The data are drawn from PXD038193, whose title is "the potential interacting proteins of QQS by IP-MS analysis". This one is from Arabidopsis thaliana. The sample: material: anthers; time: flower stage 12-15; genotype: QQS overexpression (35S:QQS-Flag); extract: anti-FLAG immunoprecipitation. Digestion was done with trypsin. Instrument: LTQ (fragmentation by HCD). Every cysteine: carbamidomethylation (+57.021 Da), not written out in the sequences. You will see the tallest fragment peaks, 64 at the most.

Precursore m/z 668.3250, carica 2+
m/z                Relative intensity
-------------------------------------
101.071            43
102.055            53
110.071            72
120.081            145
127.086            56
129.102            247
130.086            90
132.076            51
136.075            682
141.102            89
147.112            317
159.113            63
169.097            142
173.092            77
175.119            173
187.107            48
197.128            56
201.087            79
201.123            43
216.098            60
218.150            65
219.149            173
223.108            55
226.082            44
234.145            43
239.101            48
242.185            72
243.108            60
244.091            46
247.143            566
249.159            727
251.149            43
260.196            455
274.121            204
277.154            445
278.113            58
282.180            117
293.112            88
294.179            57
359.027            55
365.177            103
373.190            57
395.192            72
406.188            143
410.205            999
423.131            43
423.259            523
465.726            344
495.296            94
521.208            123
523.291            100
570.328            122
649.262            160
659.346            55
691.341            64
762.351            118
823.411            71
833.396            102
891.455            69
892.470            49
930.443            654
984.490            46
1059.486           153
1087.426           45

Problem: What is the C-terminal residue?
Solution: Arginine, R.

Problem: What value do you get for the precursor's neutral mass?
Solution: 1334.635 Da, where the mass equals 2 times (m/z − 1.00728).

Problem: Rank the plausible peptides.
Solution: IYEPALQDCAR (firm)

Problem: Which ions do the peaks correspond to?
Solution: 101.07 (imm Q), 102.06 (imm E), 136.08 (imm Y), 175.12 (y1), 249.16 (a2), 277.15 (b2), 282.18 (int. PAL), 406.19 (y3), 465.73 (y8++), 521.21 (y4), 649.26 (y5), 762.35 (y6), 833.40 (y7), 930.44 (b8), 1059.49 (y9)

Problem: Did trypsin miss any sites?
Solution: Missed cleavages: none.

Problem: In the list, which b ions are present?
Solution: b2 and b8.

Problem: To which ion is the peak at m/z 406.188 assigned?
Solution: That peak, m/z 406.188, is y3: the last 3 residues (CAR), charge 1+.